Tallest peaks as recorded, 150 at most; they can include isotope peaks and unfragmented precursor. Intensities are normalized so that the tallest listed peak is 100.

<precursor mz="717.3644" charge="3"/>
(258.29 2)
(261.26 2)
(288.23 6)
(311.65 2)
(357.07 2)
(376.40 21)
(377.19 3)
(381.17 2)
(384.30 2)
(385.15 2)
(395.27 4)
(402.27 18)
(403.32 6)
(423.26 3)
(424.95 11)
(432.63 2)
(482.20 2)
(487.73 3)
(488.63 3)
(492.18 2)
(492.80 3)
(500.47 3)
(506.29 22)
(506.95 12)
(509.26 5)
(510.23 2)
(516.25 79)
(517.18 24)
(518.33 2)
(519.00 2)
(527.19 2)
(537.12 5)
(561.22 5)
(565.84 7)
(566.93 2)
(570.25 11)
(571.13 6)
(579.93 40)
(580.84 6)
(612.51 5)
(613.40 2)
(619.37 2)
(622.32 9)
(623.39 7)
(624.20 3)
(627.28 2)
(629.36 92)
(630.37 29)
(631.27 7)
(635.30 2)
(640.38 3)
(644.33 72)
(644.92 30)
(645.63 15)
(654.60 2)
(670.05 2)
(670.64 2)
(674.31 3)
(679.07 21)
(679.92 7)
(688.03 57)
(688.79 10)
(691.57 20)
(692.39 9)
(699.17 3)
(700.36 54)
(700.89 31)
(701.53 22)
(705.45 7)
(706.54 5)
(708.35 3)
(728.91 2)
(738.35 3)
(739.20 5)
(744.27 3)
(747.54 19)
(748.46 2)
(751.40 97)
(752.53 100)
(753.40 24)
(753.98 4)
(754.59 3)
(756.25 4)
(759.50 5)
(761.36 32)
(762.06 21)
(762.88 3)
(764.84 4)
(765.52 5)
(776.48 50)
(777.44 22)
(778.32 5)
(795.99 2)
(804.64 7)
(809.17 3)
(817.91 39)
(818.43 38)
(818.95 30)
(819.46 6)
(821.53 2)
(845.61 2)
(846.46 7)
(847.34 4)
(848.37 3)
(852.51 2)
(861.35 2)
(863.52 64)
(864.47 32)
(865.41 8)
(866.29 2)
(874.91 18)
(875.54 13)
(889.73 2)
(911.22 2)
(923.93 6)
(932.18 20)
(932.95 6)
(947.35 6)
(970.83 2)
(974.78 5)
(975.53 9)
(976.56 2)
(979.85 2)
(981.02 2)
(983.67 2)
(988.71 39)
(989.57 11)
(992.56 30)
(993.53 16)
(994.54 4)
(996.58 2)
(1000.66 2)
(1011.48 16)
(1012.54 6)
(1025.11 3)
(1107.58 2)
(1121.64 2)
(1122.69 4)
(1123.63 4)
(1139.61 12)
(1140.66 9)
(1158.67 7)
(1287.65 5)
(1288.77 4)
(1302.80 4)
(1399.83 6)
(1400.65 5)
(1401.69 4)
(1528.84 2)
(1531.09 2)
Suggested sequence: FQTIPLYYIEDHNGRQR
Posterior probability: 90%
Close rivals: n/a
Elemental formula: C97H144N28O28
Calculated monoisotopic mass: 2149.0705 Da
Error: +0.4 ppm
Backbone bonds with an ion: 6 of 16
Species: Homo sapiens
Precursor neutral mass: 2149.071 Da
Fragment matches: 506.29 y8^2, 516.25 y4, 517.18 y4 13C, 570.25 b9^2 or b5-17, 644.33 y10^2, 700.36 b6, 761.36 b12^2, 817.91 b13^2, 863.52 b7, 864.47 b7 13C, 988.71 b16^2, 1011.48 y8, 1012.54 y8 13C, 1139.61 b9, 1140.66 b9 13C, 1287.65 y10, 1288.77 y10 13C

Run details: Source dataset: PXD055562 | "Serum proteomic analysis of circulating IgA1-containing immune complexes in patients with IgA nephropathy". The sample under study is from Homo sapiens. Recorded for this sample: material: blood serum; extract: monomeric IgA1 fraction. The peptides result from digestion with trypsin. The spectra were recorded on LTQ Orbitrap Velos. Fragments were measured at unit resolution, so match them within 0.5 m/z.